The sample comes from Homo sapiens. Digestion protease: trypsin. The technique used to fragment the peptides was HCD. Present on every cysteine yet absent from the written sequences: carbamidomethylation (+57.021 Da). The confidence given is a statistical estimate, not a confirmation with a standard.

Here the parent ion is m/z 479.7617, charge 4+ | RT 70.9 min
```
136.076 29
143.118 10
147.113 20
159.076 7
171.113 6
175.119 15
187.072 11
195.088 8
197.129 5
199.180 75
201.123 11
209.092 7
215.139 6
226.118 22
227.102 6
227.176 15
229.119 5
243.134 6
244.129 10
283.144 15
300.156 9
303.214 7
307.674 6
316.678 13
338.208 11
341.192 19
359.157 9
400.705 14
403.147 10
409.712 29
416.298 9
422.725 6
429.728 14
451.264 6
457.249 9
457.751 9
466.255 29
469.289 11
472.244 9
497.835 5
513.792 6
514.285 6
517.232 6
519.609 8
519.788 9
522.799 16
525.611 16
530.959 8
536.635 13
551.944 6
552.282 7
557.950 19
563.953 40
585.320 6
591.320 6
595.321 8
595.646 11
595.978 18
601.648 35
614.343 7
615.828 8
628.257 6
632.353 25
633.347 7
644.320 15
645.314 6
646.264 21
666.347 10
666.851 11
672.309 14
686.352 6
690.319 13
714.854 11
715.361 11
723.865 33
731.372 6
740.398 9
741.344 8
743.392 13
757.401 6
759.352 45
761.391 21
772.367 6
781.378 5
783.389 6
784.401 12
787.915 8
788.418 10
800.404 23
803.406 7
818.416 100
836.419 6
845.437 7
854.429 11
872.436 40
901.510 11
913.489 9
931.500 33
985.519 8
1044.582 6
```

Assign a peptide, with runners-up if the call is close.
LLDKDTGELLGEYKGHK
Probability correct: 99%

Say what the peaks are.
136.08 Y immonium; 143.12 internal LG-CO; 147.11 y_1; 159.08 internal TG; 171.11 internal LG; 187.07 internal GE; 195.09 internal GH; 199.18 a_2; 201.12 internal LD-CO; 215.14 internal EL-CO; 227.18 b_2; 229.12 internal LD; 243.13 internal EL; 244.13 internal DK; 300.16 internal GEL; 316.68 y_5 2+; 341.19 y_3; 359.16 internal DKD; 400.71 y_7-H2O 2+; 403.15 internal DTGE; 409.71 y_7 2+; 457.25 y_8-H2O 2+; 457.75 y_8-H2O 2+ 13C; 466.26 y_8 2+; 469.29 y_4; 513.79 y_9-H2O 2+; 514.29 y_9-NH3 2+; 522.80 y_9 2+; 525.61 y_14 3+; 563.95 y_15 3+; 585.32 b_5; 601.65 y_16 3+; 615.83 y_11 2+; 632.35 y_5; 666.35 y_12 2+; 666.85 y_12 2+ 13C; 714.85 y_13-H2O 2+; 715.36 b_13-H2O 2+; 723.87 y_13 2+; 743.39 b_7; 761.39 y_6; 787.92 y_14 2+; 788.42 b_14 2+; 800.40 y_7-H2O; 818.42 y_7; 836.42 y_15-H2O 2+; 854.43 b_8-H2O; 872.44 b_8; 913.49 y_8-H2O; 931.50 y_8; 985.52 b_9; 1044.58 y_9

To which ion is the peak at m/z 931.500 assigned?
The peak at m/z 931.500 comes from y_8, that is, the last 8 residues (LGEYKGHK), charge 1+.

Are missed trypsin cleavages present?
Yes, 2; the enzyme did not cut after K4 and K14.

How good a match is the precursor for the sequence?
The theoretical value, m/z 479.7585, yields a relative error of +6.6 ppm.